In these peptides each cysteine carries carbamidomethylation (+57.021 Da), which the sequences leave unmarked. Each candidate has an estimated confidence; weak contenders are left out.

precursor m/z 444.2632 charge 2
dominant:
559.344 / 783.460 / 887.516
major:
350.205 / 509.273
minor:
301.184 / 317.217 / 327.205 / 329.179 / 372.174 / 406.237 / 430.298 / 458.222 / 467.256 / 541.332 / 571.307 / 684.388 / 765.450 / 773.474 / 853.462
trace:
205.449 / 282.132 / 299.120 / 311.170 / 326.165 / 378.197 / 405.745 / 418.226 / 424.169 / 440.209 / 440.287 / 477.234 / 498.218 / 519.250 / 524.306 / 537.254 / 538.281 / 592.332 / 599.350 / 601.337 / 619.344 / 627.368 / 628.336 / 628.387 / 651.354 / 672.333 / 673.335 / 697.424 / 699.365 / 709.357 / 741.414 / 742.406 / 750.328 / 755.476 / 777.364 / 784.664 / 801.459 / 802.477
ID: NK(+86.04)ELIGK
Assignment confidence: 80%
Lower-ranked matches: NK(+86.04)EIIGK 10%
Leucine and isoleucine cannot be told apart here.
Annotation (top candidate): a2 at 301.184 | b2-H2O at 311.170 | y3 at 317.217 | b2 at 329.179 | y4 at 430.298 | b3-H2O at 440.209 | b3 at 458.222 | y5-H2O at 541.332 | y5 at 559.344 | b4 at 571.307 | b5 at 684.388 | b6 at 741.414 | y6 at 773.474 | precursor at 887.516

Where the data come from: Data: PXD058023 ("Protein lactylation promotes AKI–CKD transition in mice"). The sample comes from Mus musculus. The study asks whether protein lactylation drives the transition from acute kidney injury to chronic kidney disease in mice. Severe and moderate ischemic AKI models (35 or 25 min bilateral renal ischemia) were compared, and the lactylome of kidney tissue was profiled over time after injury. Proteolytic enzyme: trypsin. The peptides were measured on timsTOF Pro. Processing: isotope clusters collapsed and converted to charge 1; other peaks left as measured.